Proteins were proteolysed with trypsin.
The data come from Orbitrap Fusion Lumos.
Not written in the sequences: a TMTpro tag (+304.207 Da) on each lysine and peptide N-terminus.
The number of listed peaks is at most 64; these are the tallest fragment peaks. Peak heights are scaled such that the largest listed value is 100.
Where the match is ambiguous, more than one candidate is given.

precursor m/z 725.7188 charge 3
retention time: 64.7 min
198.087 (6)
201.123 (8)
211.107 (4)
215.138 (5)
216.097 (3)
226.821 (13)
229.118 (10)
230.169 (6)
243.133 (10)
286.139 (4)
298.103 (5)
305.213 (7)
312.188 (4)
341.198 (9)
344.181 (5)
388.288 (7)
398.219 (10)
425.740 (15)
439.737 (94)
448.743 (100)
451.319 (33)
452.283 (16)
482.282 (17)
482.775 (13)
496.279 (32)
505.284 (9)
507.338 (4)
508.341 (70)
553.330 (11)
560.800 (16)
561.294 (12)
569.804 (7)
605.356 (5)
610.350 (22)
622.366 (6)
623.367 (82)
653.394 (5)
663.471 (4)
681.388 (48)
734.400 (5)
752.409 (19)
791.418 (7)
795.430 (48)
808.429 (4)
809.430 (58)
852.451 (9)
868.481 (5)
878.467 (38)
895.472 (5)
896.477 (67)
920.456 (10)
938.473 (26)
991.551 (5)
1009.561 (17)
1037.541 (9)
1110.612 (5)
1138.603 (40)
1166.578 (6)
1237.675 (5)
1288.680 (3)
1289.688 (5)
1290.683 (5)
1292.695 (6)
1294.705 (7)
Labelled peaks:
623.37  y3
508.34  y2
896.48  b6
809.43  y5
681.39  b4
795.43  b5
1138.60  b8
878.47  b6-H2O
451.32  y1
938.47  y6
610.35  b3
752.41  y4
1009.56  b7
452.28  b1
553.33  b2
920.46  y6-H2O
229.12  internal-EV
243.13  internal-LE
1037.54  y7
201.12  internal-EV-CO
791.42  y5-H2O
305.21  tag ion
198.09  internal-NT-H2O
1166.58  y8
991.55  b7-H2O
1237.68  b9
653.39  a4
344.18  internal-TLE
734.40  y4-H2O
605.36  y3-H2O
215.14  internal-TL
868.48  a6
1110.61  a8
312.19  y3 2+
286.14  internal-VEG
211.11  internal-EV-H2O
216.10  internal-NT
Top candidate: FTGANTLEVEGEN[+0.9840]GK
Conf.: very high, 99%
Modified residues: deamidation on N13
Theoretical neutral mass: 2174.1352 Da
Explained intensity: 63%
Cleavages seen: 14 of 14
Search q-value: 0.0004
Precursor neutral mass: 2174.135 Da